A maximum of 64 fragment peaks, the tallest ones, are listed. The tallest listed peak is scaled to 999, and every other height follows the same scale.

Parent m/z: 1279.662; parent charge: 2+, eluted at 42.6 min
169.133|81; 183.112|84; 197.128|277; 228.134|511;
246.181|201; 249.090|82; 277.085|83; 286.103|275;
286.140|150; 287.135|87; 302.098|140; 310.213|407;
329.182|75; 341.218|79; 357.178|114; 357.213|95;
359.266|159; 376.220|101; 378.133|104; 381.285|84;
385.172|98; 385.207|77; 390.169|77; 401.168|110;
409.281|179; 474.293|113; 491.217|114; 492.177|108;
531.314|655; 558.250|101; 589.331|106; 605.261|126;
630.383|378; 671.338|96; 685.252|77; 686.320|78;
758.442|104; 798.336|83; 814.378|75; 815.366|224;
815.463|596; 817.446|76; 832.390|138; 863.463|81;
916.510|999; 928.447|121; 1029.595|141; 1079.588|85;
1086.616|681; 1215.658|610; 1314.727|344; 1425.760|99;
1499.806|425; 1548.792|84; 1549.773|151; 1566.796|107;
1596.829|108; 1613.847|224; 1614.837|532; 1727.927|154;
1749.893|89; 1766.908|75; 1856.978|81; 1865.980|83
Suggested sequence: LNLNTM(ox)ELNGQVEGITGQVGDIVK
Probability: 0.99
Also possible: nothing close
Modifications: oxidation on M6 | Formula: C108H184N30O39S | Matched intensity: 66% | Cleavages seen: 17 of 23 | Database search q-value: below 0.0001 | Neutral mass: 2557.309 Da | Residues the ladder does not order: L1-N2, N4-E7, G10-Q11, V23-K24
Annotation: 916.51 y9; 1086.62 y11; 531.31 y5; 1215.66 y12; 815.46 y8; 228.13 b2; 1499.81 y15; 630.38 y6; 1314.73 y13; 815.37 b7-NH3; 1613.85 y16; 246.18 y2; 359.27 y3; 286.14 VEG internal; 1029.60 y10; 832.39 b7; 928.45 b8-NH3; 357.18 ELN internal; 491.22 TM(ox)EL internal; 474.29 y4; 492.18 NTM(ox)E internal; 1596.83 y16-NH3; 378.13 TM(ox)E internal; 758.44 y7; 1425.76 y14-NH3; 287.14 TGQ internal; 277.09 M(ox)E internal; 249.09 TM(ox) internal; 341.22 b3; 686.32 b6-NH3; 385.21 VGDI internal; 390.17 M(ox)EL internal; 329.18 LNT internal; 814.38 b7-H2O

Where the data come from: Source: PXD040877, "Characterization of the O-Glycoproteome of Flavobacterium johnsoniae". The origin of the sample is Flavobacterium johnsoniae UW101. Sample conditions: strain: UW101; extract: SDS-PAGE gel bands, trypsin digest. Digestion was done with trypsin. For these measurements the instrument was Orbitrap Fusion Lumos.